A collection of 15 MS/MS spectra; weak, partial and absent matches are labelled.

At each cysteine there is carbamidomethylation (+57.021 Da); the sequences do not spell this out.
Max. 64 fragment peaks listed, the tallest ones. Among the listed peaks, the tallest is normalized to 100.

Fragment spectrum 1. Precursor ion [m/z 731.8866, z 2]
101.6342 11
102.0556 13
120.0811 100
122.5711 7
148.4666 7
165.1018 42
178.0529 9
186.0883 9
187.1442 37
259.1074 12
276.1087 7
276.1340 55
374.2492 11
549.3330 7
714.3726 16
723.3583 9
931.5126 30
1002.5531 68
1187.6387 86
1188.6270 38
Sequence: FQGQATDVEIARK
Confidence in the match: highly likely, 90%
Close rivals: none close
Molecular formula: C63H103N19O21 | Explained intensity: 67% | Species: Arabidopsis thaliana | Neutral mass: 1461.759 Da | Order taken from the database: F1-Q2, G3-Q4, T6-I10, A11-K13
Explained peaks: Imm-F (120.0811), y11 (1187.6387), y9 (1002.5531), b2 (276.1340), y8 (931.5126), Imm-E (102.0556), b2-NH3 (259.1074), y3 (374.2492), internal QG (186.0883)

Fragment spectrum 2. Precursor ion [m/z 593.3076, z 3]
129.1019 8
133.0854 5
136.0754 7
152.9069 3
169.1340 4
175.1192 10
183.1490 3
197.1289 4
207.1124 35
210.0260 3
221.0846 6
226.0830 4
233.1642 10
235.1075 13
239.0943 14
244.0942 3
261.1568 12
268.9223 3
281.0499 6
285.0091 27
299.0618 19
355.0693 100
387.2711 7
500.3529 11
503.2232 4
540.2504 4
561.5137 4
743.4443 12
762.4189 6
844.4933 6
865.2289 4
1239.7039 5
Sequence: SFATNLDNATNELVIR
Confidence in the match: highly likely, 90%
Close rivals: none close
Molecular formula: C76H124N22O27 | Explained intensity: 27% | Neutral mass: 1776.901 Da | Order taken from the database: S1-F2, A3-A9, N11-E12, V14-I15
Explained peaks: a2 (207.1124), b2 (235.1075), y6 (743.4443), y4 (500.3529), y1 (175.1192), y3 (387.2711), y7 (844.4933), b5-H2O (503.2232)

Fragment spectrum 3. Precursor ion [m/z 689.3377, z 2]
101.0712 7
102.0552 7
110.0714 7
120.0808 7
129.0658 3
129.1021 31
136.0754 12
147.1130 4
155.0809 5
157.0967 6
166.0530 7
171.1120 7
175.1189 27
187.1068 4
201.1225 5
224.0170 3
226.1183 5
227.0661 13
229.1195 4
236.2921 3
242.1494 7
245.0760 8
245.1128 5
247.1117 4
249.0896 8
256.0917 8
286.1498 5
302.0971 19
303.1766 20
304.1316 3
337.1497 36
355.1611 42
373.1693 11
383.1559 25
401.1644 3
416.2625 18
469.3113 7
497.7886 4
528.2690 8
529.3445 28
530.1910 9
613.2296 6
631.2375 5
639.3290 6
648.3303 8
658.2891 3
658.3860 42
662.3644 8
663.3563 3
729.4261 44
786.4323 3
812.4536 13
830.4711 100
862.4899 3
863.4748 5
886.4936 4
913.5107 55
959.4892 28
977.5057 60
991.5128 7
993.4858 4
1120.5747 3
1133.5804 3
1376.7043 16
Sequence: EDGVM(ox)TAELLQR
Confidence in the match: almost certain, 99%
Close rivals: none close
Molecular formula: C56H96N16O22S | Explained intensity: 69% | Neutral mass: 1376.661 Da | Order taken from the database: E1-D2
Explained peaks: y7 (830.4711), y8 (977.5057), y8-CH4SO (913.5107), y6 (729.4261), y5 (658.3860), internal GV-CO (129.1021), y4 (529.3445), y8-H2O (959.4892), y1 (175.1189), b4-H2O (383.1559), y2 (303.1766), b3 (302.0971), y3 (416.2625), y7-H2O (812.4536), b2-H2O (227.0661), a4 (373.1693), b5-H2O (530.1910), b2 (245.0760), internal M(ox)T (249.0896), a1 (102.0552), internal LQ (242.1494), Imm-Q (101.0712), internal GV (157.0967), b6-H2O (631.2375), y2-NH3 (286.1498), internal VM(ox) (247.1117), internal GVM(ox) (304.1316), b4 (401.1644)

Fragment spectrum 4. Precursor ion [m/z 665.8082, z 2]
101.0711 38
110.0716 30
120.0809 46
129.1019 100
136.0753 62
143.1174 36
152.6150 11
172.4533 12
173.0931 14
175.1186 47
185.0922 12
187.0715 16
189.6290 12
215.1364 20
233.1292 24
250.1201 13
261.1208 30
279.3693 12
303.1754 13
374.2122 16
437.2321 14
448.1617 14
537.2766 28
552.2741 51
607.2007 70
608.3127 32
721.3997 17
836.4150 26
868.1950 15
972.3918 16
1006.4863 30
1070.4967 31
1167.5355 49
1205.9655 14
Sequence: YPSM(ox)DLAYAAGR
Confidence in the match: almost certain, 99%
Close rivals: none close
Molecular formula: C58H87N15O19S | Explained intensity: 42% | Neutral mass: 1329.602 Da | Order taken from the database: S3-M4, A10-G11
Explained peaks: Imm-Y (136.0753), y11 (1167.5355), y1 (175.1186), y6 (608.3127), y10 (1070.4967), b2 (261.1208), y10-CH4SO (1006.4863), y5 (537.2766), y8 (836.4150), a2 (233.1292), y7 (721.3997), y4 (374.2122), y3 (303.1754)

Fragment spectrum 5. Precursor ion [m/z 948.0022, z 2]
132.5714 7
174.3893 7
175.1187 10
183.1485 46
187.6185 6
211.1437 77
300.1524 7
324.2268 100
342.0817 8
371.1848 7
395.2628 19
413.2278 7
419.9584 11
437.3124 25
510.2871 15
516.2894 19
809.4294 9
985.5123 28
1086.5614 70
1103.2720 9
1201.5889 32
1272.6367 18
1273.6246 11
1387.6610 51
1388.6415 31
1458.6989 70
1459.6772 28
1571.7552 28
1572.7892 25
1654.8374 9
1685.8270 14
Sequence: IPIIADADTGGGNALNVQR
Confidence in the match: almost certain, 99%
Close rivals: none close
Molecular formula: C80H135N25O28 | Explained intensity: 77% | Neutral mass: 1893.990 Da | Order taken from the database: I1-P2, G10-L15, N16-Q18
Explained peaks: b3 (324.2268), b2 (211.1437), y11 (1086.5614), y15 (1458.6989), y14 (1387.6610), a2 (183.1485), y12 (1201.5889), y16 (1571.7552), y10 (985.5123), b4 (437.3124), internal PIIA (395.2628), y4 (516.2894), y13 (1272.6367), internal PIIAD (510.2871), y1 (175.1187), b8 (809.4294), internal IAD (300.1524)

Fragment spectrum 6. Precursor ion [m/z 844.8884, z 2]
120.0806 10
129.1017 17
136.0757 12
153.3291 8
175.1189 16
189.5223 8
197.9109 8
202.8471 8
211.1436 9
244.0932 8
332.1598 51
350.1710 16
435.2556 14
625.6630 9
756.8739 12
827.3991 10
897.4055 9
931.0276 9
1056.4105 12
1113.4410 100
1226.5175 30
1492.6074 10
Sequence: YSVIIGGDNFGCGSSR
Confidence in the match: highly likely, 90%
Close rivals: none close
Molecular formula: C71H109N21O25S | Explained intensity: 64% | Neutral mass: 1687.762 Da | Order taken from the database: Y1-V3, G7-S15
Explained peaks: y11 (1113.4410), b3-H2O (332.1598), y12 (1226.5175), y1 (175.1189), b3 (350.1710), Imm-Y (136.0757), y10 (1056.4105), Imm-F (120.0806)

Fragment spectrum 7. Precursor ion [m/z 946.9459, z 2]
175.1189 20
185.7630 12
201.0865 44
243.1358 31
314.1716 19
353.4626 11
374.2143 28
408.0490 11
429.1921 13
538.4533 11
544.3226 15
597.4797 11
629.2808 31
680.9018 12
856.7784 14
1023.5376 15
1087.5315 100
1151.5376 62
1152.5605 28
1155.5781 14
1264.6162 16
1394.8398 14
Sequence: AEIEGEIGM(ox)QQM(ox)GLQAR
Confidence in the match: highly likely, 90%
Close rivals: none close
Molecular formula: C76H129N23O29S2 | Explained intensity: 68% | Neutral mass: 1891.877 Da | Order taken from the database: A1-E2, E4-E6, G8-M12, G13-L14, Q15-A16
Explained peaks: y10-CH4SO (1087.5315), y10 (1151.5376), b2 (201.0865), b6 (629.2808), internal EI (243.1358), y3 (374.2143), y1 (175.1189), b3 (314.1716), y11 (1264.6162), y5 (544.3226)

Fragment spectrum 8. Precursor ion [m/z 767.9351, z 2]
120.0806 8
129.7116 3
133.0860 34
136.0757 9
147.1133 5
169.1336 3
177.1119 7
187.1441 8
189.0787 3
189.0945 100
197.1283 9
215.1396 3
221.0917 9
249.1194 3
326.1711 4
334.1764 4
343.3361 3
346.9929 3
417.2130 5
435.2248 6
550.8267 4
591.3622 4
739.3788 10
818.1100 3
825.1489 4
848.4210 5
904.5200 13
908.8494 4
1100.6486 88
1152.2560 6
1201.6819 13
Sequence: YGLTPVELALGFVR
Confidence in the match: highly likely, 90%
Close rivals: none close
Molecular formula: C73H115N17O19 | Explained intensity: 50% | Neutral mass: 1533.856 Da | Order taken from the database: Y1-G2, P5-V6, E7-A9, L10-R14
Explained peaks: y10 (1100.6486), y8 (904.5200), y11 (1201.6819), Imm-Y (136.0757), internal PV (197.1283), b2 (221.0917), Imm-F (120.0806), internal LT-CO (187.1441), b4 (435.2248), b4-H2O (417.2130), y10^2 (550.8267), y5 (591.3622), internal PVE (326.1711), b3 (334.1764), internal PV-CO (169.1336), internal LT (215.1396)

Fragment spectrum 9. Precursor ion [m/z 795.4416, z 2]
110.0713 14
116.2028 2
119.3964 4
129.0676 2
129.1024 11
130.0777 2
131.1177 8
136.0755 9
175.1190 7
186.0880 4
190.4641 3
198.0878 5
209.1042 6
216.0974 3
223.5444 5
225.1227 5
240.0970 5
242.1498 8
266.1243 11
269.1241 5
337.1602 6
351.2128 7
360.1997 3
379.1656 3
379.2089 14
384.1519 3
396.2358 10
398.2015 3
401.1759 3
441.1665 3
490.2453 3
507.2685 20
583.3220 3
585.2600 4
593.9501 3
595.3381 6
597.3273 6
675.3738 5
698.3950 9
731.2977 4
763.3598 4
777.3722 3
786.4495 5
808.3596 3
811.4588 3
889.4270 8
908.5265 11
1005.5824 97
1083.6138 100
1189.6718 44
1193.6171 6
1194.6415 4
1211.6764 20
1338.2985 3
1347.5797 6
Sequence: AVAHQPISIAIEAGGR
Confidence in the match: highly likely, 90%
Close rivals: none close
Molecular formula: C69H116N22O21 | Explained intensity: 39% | Neutral mass: 1588.869 Da | Order taken from the database: A1-A3, P6-S8, I9-E12, A13-G15
Explained peaks: y11 (1083.6138), b5 (507.2685), y12 (1211.6764), b4 (379.2089), Imm-H (110.0713), b3 (242.1498), y1 (175.1190), a4 (351.2128), internal AHQ (337.1602), y8 (786.4495), y12-NH3 (1194.6415), internal AGG (186.0880), y4 (360.1997), b5-NH3 (490.2453)

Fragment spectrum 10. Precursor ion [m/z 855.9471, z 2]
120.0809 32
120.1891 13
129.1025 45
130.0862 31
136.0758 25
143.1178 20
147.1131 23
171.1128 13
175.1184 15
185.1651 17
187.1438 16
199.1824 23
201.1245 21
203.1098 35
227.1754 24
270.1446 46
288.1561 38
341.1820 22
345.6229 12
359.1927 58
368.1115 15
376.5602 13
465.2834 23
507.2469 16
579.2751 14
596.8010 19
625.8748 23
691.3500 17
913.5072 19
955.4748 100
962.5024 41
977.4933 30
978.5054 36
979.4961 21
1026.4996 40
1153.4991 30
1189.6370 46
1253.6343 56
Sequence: STVAVNLAYTLAGM(ox)GAR
Confidence in the match: highly likely, 90%
Close rivals: none close
Molecular formula: C73H123N21O24S | Explained intensity: 47% | Species: Arabidopsis thaliana | Neutral mass: 1709.880 Da | Order taken from the database: S1-V3, N6-L7, Y9-T10, L11-A16
Explained peaks: y9 (955.4748), b4 (359.1927), y12 (1253.6343), b3-H2O (270.1446), y12-CH4SO (1189.6370), y10-CH4SO (962.5024), y10 (1026.4996), b3 (288.1561), Imm-Y (136.0758), b4-H2O (341.1820), y7 (691.3500), y1 (175.1184)

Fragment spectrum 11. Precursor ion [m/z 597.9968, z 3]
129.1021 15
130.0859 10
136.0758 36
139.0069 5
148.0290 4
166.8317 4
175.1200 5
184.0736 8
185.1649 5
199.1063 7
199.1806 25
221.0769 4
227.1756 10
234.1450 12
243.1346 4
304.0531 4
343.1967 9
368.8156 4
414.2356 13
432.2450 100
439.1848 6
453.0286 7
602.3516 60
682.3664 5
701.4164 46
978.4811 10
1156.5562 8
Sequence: LLSSGELYDIVGIPTSK
Confidence in the match: highly likely, 90%
Close rivals: none close
Molecular formula: C81H134N18O27 | Explained intensity: 81% | Neutral mass: 1790.969 Da | Order taken from the database: S3-D9, G12-I13, P14-T15, S16-K17
Explained peaks: y4 (432.2450), y6 (602.3516), y7 (701.4164), Imm-Y (136.0758), a2 (199.1806), y1-H2O (129.1021), y4-H2O (414.2356), y2 (234.1450), b2 (227.1756), y1-NH3 (130.0859), b9 (978.4811), internal PT (199.1063), internal EL (243.1346)

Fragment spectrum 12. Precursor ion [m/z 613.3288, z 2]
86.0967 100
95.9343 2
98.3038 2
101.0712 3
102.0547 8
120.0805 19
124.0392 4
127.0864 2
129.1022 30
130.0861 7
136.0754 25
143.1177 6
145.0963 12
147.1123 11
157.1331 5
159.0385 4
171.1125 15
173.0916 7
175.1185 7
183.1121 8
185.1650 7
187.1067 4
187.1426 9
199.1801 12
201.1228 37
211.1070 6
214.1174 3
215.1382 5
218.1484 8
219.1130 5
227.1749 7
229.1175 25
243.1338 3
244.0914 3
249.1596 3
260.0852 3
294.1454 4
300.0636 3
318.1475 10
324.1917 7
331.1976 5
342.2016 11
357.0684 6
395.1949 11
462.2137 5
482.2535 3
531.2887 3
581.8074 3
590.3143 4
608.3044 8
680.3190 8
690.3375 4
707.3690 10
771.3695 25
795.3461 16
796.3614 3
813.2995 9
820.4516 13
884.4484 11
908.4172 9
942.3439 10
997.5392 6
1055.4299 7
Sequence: EVILYNVTM(ox)K
Confidence in the match: almost certain, 99%
Close rivals: none close
Molecular formula: C55H92N12O17S | Explained intensity: 61% | Neutral mass: 1224.643 Da | Order taken from the database: E1-V2, N6-V7
Explained peaks: Imm-L/I (86.0967), a2 (201.1228), y1-H2O (129.1022), Imm-Y (136.0754), y6 (771.3695), b2 (229.1175), y7-CH4SO (820.4516), internal IL-CO (199.1801), y3 (395.1949), y1 (147.1123), b3 (342.2016), y7 (884.4484), y6-CH4SO (707.3690), a1 (102.0547), y5 (608.3044), y1-NH3 (130.0861), b3-H2O (324.1917), internal IL (227.1749), y8 (997.5392), b2-H2O (211.1070), y3-CH4SO (331.1976), y2 (294.1454), internal NV (214.1174)

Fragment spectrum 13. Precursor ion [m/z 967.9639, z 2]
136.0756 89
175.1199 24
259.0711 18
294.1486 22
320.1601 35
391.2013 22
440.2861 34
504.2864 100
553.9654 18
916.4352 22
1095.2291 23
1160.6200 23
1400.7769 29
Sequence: GVYAYDFGDTAGLTPLM(ox)K
Confidence in the match: about even, 60%
Close rivals: something unlisted, about even, 40%
Neutral mass: 1933.913 Da
Explained peaks: y4 (504.2864), Imm-Y (136.0756), b3 (320.1601), y4-CH4SO (440.2861), b4 (391.2013), y2 (294.1486)

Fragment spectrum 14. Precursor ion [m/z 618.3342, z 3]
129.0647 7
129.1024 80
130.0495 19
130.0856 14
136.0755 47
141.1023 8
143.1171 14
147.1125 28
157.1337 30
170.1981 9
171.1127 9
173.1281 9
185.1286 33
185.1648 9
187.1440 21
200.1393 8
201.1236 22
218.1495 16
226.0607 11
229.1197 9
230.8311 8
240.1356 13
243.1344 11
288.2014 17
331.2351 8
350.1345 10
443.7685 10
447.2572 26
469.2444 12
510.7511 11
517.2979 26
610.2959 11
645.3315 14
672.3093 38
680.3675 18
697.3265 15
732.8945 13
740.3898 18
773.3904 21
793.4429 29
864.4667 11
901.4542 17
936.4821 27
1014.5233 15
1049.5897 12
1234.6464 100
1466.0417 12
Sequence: QAEQAVIVLQQNQDLR
Confidence in the match: highly likely, 90%
Close rivals: none close
Molecular formula: C78H133N25O27 | Explained intensity: 11% | Neutral mass: 1851.981 Da | Order taken from the database: Q1-I7, N12-D14, L15-R16
Explained peaks: y6 (773.3904), b7 (740.3898), y7 (901.4542), y2 (288.2014), y8 (1014.5233), y5 (645.3315)

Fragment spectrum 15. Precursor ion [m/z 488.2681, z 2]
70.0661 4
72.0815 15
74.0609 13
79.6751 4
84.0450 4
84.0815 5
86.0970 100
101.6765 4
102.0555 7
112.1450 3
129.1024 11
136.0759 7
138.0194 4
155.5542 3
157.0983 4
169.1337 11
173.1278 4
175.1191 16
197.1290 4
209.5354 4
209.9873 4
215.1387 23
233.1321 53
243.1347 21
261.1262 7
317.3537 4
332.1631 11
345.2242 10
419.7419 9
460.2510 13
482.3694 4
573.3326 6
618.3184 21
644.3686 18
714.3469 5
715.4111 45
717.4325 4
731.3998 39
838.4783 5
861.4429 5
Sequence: M(ox)IAAIDAVR
Confidence in the match: almost certain, 99%
Close rivals: none close
Molecular formula: C41H74N12O13S | Explained intensity: 56% | Neutral mass: 974.522 Da | Order taken from the database: M1-I2, A7-V8
Explained peaks: Imm-L/I (86.0970), a2 (233.1321), y7 (715.4111), y6 (644.3686), y1 (175.1191), Imm-V (72.0815), y4 (460.2510), b3 (332.1631), y3 (345.2242), b2 (261.1262), y5 (573.3326), b2-CH4SO (197.1290)

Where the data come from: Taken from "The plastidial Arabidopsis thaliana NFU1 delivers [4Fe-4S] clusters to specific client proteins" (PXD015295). Sampled organism(s): Arabidopsis thaliana. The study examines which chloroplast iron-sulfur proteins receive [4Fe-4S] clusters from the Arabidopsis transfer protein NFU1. Peptides were produced with trypsin as the protease. Acquired on Q Exactive. Charge deconvolution was applied to those fragments whose charge was readable.